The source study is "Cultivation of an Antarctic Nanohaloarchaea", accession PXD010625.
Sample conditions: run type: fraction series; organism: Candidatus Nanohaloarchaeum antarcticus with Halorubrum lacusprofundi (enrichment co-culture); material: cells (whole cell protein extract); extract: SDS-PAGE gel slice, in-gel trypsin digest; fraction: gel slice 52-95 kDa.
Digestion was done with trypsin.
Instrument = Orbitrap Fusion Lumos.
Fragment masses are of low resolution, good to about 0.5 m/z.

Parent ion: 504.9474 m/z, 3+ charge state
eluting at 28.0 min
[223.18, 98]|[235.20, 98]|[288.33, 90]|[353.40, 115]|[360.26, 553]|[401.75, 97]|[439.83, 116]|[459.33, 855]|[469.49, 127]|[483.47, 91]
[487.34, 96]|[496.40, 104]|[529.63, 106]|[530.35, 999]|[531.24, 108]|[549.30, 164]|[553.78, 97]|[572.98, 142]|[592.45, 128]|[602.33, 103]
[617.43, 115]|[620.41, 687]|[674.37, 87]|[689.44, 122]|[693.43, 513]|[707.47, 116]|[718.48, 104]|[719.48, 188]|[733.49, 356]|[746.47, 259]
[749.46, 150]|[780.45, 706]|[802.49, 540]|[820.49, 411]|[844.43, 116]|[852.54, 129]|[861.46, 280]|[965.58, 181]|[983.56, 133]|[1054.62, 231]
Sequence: LLHGQALSYAVANR 99%
Modifications: none
Molecular formula: C67H109N21O19
Error: -0.3 ppm
Neutral mass: 1511.820 Da
Stretches of unproven order: L1-Q5, A12-R14
Peak identities:
- 360.26: y(3) +ANR
- 459.33: y(4) +V
- 530.35: y(5) +A
- 693.43: y(6) +Y
- 780.45: y(7) +S
- 549.30: b(5)
- 620.41: b(6) +A
- 733.49: b(7) +L
- 820.49: b(8) +S
- 983.56: b(9) +Y
- 1054.62: b(10) +A
- 602.33: b(6)-H2O
- 802.49: b(8)-H2O
- 401.75: b(8)-H2O²⁺
- 965.58: b(9)-H2O
- 592.45: a(6)
- 531.24: y(5) 13C